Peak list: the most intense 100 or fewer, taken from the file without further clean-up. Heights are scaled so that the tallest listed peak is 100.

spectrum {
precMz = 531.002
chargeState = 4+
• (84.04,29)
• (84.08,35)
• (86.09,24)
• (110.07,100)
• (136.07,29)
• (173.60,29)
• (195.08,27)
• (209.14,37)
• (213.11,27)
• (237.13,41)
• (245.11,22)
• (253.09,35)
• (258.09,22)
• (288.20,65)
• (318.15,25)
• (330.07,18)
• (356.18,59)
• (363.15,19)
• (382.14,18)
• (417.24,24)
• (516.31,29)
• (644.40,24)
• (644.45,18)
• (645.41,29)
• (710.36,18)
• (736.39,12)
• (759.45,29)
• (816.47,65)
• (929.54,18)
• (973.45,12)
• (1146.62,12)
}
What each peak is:
84.04 immonium E-H2O
84.08 immonium K-NH3
86.09 immonium L/I
110.07 immonium H
209.14 a2
237.13 b2
245.11 b4++
253.09 internal-HD
288.20 y2
356.18 b3-H2O
417.24 y3
516.31 y4
644.40 y5
759.45 y6
929.54 y8
Hits:
#1 HVHDENNEC(+57.02)GIGDKVEIR (confidence 0.90)
Modified residues: carbamidomethylation on C9 | Theoretical neutral mass: 2119.9705 Da | Explained intensity: 60% | Protein match: Small ribosomal subunit protein uS17 (rpsQ, A6TEW3) | Taxon: Klebsiella pneumoniae | Observed mass: 2119.979 Da

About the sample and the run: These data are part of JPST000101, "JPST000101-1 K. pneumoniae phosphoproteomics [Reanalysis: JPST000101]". Taxonomy: Klebsiella pneumoniae. Phosphoproteomics of bacteria using a phosphopeptide enrichment protocol designed to identify over 1000 phosphopeptides from a single bacterial sample, used to define serine/threonine phosphorylation motifs. Sample conditions: extract: phosphopeptide enrichment. The peptides come from proteins digested with trypsin. Run on TripleTOF 5600.